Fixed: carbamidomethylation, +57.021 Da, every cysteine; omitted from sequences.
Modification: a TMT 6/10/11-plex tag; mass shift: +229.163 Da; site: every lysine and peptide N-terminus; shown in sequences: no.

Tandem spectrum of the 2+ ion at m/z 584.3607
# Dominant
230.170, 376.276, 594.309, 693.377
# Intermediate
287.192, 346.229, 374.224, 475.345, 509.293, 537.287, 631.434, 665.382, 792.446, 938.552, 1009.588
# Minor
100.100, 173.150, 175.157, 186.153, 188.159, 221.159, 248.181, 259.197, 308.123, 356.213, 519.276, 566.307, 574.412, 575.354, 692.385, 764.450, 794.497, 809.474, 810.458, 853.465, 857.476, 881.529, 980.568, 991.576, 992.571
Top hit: GSYGVVK (near certain)
Mods: only the fixed ones
Elemental formula: C48[13C]8H92N10[15N]2O14
Monoisotopic mass: 1166.7065 Da
Backbone bonds with an ion: 6 of 6
From protein: Calcium/calmodulin-dependent protein kinase kinase 2 (CAMKK2, Q96RR4)
Organism: Homo sapiens
Measured neutral mass: 1166.707 Da
Annotated peaks: intact tag 230.170 | a1 259.197 | b1 287.192 | internal SYG 308.123 | a2 346.229 | b2-H2O 356.213 | b2 374.224 | y1 376.276 | y2 475.345 | a3 509.293 | b3-H2O 519.276 | b3 537.287 | y3 574.412 | precursor-H2O++ 575.354 | b4 594.309 | y4 631.434 | a5 665.382 | b5 693.377 | a6 764.450 | b6 792.446 | y5 794.497 | y6 881.529

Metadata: The material is from Homo sapiens. Experimental condition: material: lysate mix of HEK293, K-562, HepG2 cells and placenta; method: kinobeads pull-down, TMT labelled. The proteins were cleaved with trypsin.